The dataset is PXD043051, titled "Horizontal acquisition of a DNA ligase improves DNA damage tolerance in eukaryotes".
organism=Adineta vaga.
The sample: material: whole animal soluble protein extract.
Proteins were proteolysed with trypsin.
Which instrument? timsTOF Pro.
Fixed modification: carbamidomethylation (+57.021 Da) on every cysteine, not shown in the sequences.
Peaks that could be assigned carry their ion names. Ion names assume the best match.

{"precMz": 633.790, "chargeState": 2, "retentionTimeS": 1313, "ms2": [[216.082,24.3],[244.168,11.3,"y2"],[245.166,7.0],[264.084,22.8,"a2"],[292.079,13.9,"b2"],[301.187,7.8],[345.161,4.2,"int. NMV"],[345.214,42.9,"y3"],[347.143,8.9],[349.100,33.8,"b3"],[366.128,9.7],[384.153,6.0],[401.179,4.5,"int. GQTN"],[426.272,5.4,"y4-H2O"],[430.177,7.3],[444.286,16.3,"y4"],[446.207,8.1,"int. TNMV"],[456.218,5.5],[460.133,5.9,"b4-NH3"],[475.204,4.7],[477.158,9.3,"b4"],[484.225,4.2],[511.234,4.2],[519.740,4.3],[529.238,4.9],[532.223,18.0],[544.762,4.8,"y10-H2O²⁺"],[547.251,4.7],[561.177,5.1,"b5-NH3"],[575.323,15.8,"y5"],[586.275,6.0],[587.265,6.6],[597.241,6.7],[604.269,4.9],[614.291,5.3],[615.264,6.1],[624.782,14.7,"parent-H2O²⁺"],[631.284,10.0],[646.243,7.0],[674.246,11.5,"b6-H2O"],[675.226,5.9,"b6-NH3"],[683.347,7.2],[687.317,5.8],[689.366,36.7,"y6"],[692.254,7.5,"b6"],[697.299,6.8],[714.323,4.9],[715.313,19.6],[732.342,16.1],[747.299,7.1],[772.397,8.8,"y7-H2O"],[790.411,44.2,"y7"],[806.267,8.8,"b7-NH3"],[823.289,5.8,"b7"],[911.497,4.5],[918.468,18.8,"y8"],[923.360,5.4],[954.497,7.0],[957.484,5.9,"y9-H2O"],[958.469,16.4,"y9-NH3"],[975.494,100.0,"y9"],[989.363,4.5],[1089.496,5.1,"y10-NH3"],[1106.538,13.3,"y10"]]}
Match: CMGQTNMVTPK
Confidence: 0.99
Molecular formula: C50H87N15O17S3
Intensity explained: 66%
Peptide ends: one end was not made by the enzyme